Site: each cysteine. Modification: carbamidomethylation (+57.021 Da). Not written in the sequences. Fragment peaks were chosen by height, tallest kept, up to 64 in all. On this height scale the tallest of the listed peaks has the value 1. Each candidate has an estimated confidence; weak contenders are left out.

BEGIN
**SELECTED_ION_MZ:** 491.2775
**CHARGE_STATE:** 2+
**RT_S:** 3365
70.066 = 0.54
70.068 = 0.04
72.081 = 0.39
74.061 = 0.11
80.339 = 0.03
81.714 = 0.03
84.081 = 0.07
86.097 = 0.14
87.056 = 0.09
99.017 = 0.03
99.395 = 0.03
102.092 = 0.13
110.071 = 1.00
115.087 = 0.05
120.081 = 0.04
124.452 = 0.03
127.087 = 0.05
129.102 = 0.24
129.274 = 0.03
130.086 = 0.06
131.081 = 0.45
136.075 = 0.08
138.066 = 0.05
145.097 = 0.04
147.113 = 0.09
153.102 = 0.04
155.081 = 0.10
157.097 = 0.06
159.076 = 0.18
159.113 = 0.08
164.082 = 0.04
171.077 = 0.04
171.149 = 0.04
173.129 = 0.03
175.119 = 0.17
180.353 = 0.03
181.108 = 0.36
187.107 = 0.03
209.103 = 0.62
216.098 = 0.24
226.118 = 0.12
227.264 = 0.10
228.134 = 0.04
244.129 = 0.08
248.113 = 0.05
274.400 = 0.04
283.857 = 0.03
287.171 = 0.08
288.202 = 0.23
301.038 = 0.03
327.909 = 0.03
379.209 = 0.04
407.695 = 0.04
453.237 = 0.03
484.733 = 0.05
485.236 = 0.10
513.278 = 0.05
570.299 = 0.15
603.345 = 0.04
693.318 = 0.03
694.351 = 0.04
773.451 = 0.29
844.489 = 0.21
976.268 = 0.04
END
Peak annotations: 110.071 imm(H); 209.103 b2; 72.081 imm(V); 181.108 a2; 773.451 y7; 288.202 y2; 844.489 y8; 175.119 y1; 86.097 imm(L/I); 159.113 int. SV-CO; 248.113 b3-H2O; 603.345 y5; 694.351 b7; 379.209 b4; 187.107 int. SV
ID: HAGLSVELR
Est. probability: 98%
Modified residues: none
Monoisotopic mass: 980.5403 Da
Share of listed intensity explained: 47%
Bond coverage: 5 of 8
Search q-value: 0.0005
Protein's organism: Rattus norvegicus
Precursor neutral mass: 980.540 Da
Residues the ladder does not order: G3-L4, S5-E7

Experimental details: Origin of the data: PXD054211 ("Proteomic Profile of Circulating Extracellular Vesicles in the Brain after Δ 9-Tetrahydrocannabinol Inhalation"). Sample from Rattus norvegicus. Conditions of this sample: strain: Wistar; material: cerebrospinal fluid extracellular vesicles; extract: size-exclusion EV isolation, RIPA lysis, tryptic digest. The protease used was trypsin. These spectra were measured on Q Exactive HF-X.